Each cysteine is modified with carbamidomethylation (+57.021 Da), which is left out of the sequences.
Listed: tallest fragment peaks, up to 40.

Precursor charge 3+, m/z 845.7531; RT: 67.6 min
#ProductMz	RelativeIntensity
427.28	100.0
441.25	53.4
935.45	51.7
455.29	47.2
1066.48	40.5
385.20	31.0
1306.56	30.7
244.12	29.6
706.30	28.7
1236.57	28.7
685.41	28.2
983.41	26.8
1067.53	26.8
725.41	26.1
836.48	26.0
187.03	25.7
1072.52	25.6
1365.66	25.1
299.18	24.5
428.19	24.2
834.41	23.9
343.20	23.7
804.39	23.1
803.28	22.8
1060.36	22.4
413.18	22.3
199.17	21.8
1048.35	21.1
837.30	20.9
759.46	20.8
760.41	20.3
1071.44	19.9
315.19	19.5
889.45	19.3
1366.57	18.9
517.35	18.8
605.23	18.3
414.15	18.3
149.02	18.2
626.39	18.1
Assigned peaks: 605.23 -> y5, 626.39 -> b7, 706.30 -> y6, 725.41 -> b8, 759.46 -> y14-H2O 2+, 834.41 -> y7, 935.45 -> y8, 1066.48 -> y9, 1067.53 -> y9 iso1, 1071.44 -> b11, 1236.57 -> y11, 1365.66 -> y12, 1366.57 -> y12 iso1
Proposed peptide: AIDGAVVVCDAVEGIMTQTETVTR, 90%
PTMs: only the fixed ones
Elemental formula: C105H179N29O39S2
Precursor mass error: +0.7 ppm
Explained intensity: 31%
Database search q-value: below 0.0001
Protein: Elongation factor 2 (fusA, A9A4F5)
Residues whose order the peaks leave open: A1-V7, C9-A11, G14-I15, E20-R24

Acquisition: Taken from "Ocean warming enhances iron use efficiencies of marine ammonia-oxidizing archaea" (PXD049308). Taxonomy: Nitrosopumilus maritimus SCM1. Conditions of this sample: strain: SCM1; material: whole cells; medium: trace metal clean medium with 1 mM ammonia. The protease used was trypsin. Spectra were acquired on Orbitrap Fusion. Low-resolution MS/MS; allow 0.5 m/z on fragment masses.